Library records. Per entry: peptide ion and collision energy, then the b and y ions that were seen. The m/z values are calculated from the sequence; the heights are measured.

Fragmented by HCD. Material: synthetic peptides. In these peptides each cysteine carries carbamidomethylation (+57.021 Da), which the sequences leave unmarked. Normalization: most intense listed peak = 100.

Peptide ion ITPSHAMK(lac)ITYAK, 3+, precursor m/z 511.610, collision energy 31
659.84	100.0 y11++
215.14	72.9 b2
147.11	59.4 y1
567.80	46.9 y9++
997.54	45.3 y8
482.26	43.1 y4
611.32	33.7 y10++
795.46	24.0 y6
926.50	22.2 y7
218.15	20.9 y2
381.21	20.8 y3
710.37	16.7 y12++
595.34	10.3 y5
938.48	4.9 b8
499.27	3.9 y8++
1134.60	1.4 y9
738.36	0.9 b7

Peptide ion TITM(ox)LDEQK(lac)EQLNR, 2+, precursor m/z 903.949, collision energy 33
1231.59	100.0 y9
1344.68	82.6 y10
1116.56	57.6 y8
987.52	46.2 y7
859.46	45.8 y6
659.35	45.5 y5
530.30	40.2 y4
175.12	36.8 y1
402.25	32.9 y3
289.16	29.4 y2
215.14	24.9 b2
316.19	14.3 b3
1592.76	10.1 y12
463.22	10.0 b4
1491.71	9.4 y11
691.33	4.9 b6

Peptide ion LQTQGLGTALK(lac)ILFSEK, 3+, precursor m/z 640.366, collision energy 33
736.42	100.0 y6
623.34	97.7 y5
510.26	92.4 y4
363.19	71.1 y3
936.54	65.7 y7
641.36	39.4 b6
242.15	35.4 b2
1049.62	29.8 y8
147.11	23.4 y1
276.16	20.9 y2
983.55	17.2 b10
528.28	14.3 b5
870.47	14.1 b9
1278.73	12.2 y11
343.20	10.0 b3
468.77	8.9 y7++
1120.66	8.7 y9
799.43	6.5 b8
1183.67	5.9 b11
525.32	5.7 y8++
1221.71	4.8 y10
471.26	4.6 b4
592.34	4.6 b11++
698.38	3.7 b7

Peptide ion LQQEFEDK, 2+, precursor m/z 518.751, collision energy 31
795.35	100.0 y6
242.15	83.9 b2
262.14	76.7 y2
147.11	64.9 y1
538.25	42.1 y4
391.18	27.7 y3
667.29	21.8 y5
923.41	14.0 y7
499.25	6.1 b4
370.21	6.1 b3
775.36	5.3 b6
398.18	3.9 y6++

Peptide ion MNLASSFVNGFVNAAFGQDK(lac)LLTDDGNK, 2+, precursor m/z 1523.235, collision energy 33
649.28	100.0 y6
762.36	80.2 y7
246.09	72.6 b2
359.17	50.6 b3
318.18	49.0 y3
1375.67	48.6 y12
875.45	47.8 y8
433.20	46.9 y4
548.23	42.9 y5
1075.56	41.7 y9
1522.74	31.3 y13
1190.59	25.9 y10
1593.78	24.6 y14
430.21	23.3 b4
1523.73	16.4 b15
1778.86	13.7 y16
1664.81	9.7 y15
261.16	9.6 y2
1318.65	8.5 y11
751.34	8.4 b7
517.24	7.9 b5
1021.48	5.4 b10
147.11	5.4 y1
604.28	5.3 b6
1877.92	4.6 y17
850.41	4.4 b8

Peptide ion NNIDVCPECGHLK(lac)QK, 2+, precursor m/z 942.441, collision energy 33
229.09	100.0 b2
457.20	36.6 b4
342.18	35.2 b3
475.29	15.6 y3
588.37	13.1 y4
556.27	10.6 b5
584.79	10.6 y9++
147.11	8.5 y1
782.45	8.2 y6
725.43	6.9 y5
275.17	6.3 y2

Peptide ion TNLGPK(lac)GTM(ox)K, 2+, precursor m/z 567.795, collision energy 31
216.10	100.0 b2
806.41	53.5 y7
749.39	28.8 y6
375.20	21.3 y6++
919.49	16.9 y8
460.25	15.4 y8++
452.22	13.4 y4
403.71	9.9 y7++
329.18	8.2 b3
395.20	6.2 y3
147.11	5.4 y1
386.20	5.3 b4
652.33	5.2 y5
294.15	3.1 y2
517.27	1.5 y9++
342.19	1.2 b6++
988.48	0.2 b9
1033.53	0.2 y9

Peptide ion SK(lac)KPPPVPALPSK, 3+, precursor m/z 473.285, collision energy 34
331.20	100.0 y3
612.37	72.5 y6
147.11	38.4 y1
305.68	27.5 b5++
306.69	27.1 y6++
444.28	21.4 y4
354.21	20.2 b6++
513.30	18.3 b4
515.32	15.0 y5
610.36	12.3 b5
234.14	11.5 y2
288.16	11.0 b2
257.16	4.2 b4++
806.48	3.7 b7

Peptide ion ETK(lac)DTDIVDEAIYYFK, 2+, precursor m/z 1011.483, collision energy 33
620.31	100.0 y4
457.24	67.9 y3
1147.57	66.5 y9
1048.50	61.1 y8
294.18	57.4 y2
1375.68	29.2 y11
147.11	28.3 y1
804.43	28.3 y6
1476.73	28.1 y12
1591.75	25.3 y13
1260.65	23.2 y10
733.39	20.9 y5
933.47	16.6 y7
431.21	10.8 b3
875.40	9.1 b7
231.10	8.3 b2